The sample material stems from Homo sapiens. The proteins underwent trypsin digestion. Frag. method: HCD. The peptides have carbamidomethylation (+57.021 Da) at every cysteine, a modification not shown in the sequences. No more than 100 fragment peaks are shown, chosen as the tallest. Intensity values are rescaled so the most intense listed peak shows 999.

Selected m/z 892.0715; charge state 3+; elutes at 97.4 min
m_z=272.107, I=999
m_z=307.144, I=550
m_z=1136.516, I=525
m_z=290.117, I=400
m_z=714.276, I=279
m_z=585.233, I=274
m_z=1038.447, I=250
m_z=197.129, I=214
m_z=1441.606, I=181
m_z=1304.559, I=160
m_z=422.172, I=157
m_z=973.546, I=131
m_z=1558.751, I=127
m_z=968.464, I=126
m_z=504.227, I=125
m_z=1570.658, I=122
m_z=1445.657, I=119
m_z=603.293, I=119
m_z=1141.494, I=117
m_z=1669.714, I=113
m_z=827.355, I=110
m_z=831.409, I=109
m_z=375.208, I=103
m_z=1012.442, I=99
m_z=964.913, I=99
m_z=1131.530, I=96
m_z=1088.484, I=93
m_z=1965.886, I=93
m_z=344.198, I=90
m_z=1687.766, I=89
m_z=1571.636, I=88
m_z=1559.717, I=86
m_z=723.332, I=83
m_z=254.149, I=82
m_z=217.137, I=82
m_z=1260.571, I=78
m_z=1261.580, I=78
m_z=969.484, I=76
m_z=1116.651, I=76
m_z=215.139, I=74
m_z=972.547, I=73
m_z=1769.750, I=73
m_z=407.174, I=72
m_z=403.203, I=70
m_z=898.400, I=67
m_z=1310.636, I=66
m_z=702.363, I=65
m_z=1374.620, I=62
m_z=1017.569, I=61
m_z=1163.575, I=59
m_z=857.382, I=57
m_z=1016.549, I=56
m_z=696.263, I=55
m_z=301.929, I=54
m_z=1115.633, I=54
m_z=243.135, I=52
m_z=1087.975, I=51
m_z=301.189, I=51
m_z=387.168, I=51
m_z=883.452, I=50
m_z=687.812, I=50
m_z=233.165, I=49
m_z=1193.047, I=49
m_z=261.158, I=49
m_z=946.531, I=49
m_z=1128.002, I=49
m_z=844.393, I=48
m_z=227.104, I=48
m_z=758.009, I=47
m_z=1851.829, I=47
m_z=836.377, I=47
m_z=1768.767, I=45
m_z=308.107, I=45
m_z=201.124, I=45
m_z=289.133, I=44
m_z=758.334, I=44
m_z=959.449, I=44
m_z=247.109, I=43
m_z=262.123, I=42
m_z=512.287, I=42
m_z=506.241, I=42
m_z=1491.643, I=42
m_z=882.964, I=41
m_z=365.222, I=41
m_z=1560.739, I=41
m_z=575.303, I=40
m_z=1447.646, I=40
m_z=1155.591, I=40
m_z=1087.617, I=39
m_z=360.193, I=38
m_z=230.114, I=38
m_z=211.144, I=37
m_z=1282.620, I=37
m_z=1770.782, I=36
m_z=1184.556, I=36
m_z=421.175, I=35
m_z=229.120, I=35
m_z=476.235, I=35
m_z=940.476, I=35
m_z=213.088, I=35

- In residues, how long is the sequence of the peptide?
  22 amino acid residues.

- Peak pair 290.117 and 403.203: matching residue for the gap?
  Gap 113.086: leucine or isoleucine (L/I), residue mass 113.084.

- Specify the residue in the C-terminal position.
  Lysine, written K.

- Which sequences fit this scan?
  GTMLPVFCVVEHYENAIEYDCK
Reliability: 99%
Next best: -

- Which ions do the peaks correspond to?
  197.129 is internal PV, 201.124 is internal VE-CO, 211.144 is internal LP, 215.139 is internal IE-CO, 229.120 is internal VE, 243.135 is internal IE, 262.123 is a3, 272.107 is b3-H2O, 289.133 is y2-H2O, 290.117 is b3, 307.144 is y2, 308.107 is internal FC, 344.198 is internal PVF, 375.208 is a4, 403.203 is b4, 407.174 is internal VFC, 422.172 is y3, 504.227 is internal PVFC, 506.241 is internal VFCV, 585.233 is y4, 603.293 is internal PVFCV, 696.263 is y5-H2O, 702.363 is internal PVFCVV, 714.276 is y5, 827.355 is y6, 898.400 is y7, 964.913 is y15²⁺, 1012.442 is y8, 1038.447 is y16²⁺, 1087.975 is y17²⁺, 1088.484 is y17²⁺ 13C, 1128.002 is y18-NH3²⁺, 1136.516 is y18²⁺, 1141.494 is y9, 1184.556 is b20²⁺, 1193.047 is y19²⁺, 1304.559 is y10, 1441.606 is y11, 1570.658 is y12, 1669.714 is y13, 1768.767 is y14

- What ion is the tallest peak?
  The ion at m/z 272.107 is b3-H2O, corresponding to the first 3 residues (GTM), charge 1+ after loss of water.

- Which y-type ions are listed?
  y2, y3, y4, y5, y6, y7, y8, y9, y10, y11, y12, y13, y14, y15, y16, y17, y18 and y19.

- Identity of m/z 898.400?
  The peak at m/z 898.400 comes from y7, that is, the last 7 residues (AIEYDCK), charge 1+.

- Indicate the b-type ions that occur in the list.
  b3, b4 and b20.